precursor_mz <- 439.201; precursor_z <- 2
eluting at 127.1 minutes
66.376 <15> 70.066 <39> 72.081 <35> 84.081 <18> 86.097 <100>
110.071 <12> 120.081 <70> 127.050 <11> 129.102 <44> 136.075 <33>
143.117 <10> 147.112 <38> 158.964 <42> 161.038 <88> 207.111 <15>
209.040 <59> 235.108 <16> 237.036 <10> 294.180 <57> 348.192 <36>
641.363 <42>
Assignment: SC(mmts)SFLFK (prob. 80%); alternatively another sequence or form (prob. 20%)
Precursor neutral mass: 876.387 Da
Annotation: 86.097 L/I immonium, 120.081 F immonium, 209.040 a(2), 294.180 y(2), 129.102 y(1)-H2O, 641.363 y(5), 147.112 y(1), 348.192 SFL internal, 84.081 K-NH3 immonium, 235.108 SF internal, 207.111 SF-CO internal, 237.036 b(2)

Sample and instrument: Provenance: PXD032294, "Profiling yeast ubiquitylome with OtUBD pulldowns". Sample organism: Saccharomyces cerevisiae. Sample details: material: whole cell lysate, affinity pulldown eluate; medium: YPD; time: mid-exponential phase. Proteins were subjected to digestion with trypsin. These spectra were measured on Q Exactive.